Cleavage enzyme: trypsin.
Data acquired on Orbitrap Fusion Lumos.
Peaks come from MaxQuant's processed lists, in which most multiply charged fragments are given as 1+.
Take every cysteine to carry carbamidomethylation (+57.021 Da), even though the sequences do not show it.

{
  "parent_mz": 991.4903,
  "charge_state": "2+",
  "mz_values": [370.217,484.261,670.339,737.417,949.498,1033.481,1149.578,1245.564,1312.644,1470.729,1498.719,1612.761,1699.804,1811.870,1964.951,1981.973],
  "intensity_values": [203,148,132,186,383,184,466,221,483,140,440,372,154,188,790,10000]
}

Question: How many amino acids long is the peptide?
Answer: 17 residues.

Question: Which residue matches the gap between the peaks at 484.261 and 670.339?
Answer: The peaks are 186.078 apart, matching tryptophan (W) with residue mass 186.079.

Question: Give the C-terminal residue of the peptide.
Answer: Residue: lysine (K).

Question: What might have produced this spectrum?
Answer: {"AVTELGR[Label:13C(6)15N(4)]PDAEYWNSQK[Label:13C(6)15N(2)]": "99%"}

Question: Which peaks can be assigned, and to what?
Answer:
| m/z | ion |
|---|---|
| 1981.973 | precursor |
| 1312.644 | b12 |
| 1149.578 | b11 |
| 1498.719 | b13 |
| 949.498 | b9 |
| 1612.761 | b14 |
| 1245.564 | y10 |
| 370.217 | y3 |
| 1811.870 | y15 |
| 737.417 | b7 |
| 1033.481 | y8 |
| 1699.804 | b15 |
| 484.261 | y4 |
| 1470.729 | a13 |
| 670.339 | y5 |

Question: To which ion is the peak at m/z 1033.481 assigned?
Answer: m/z: 1033.481 | Ion: y8 | Description: the last 8 residues (AEYWNSQK), charge 1+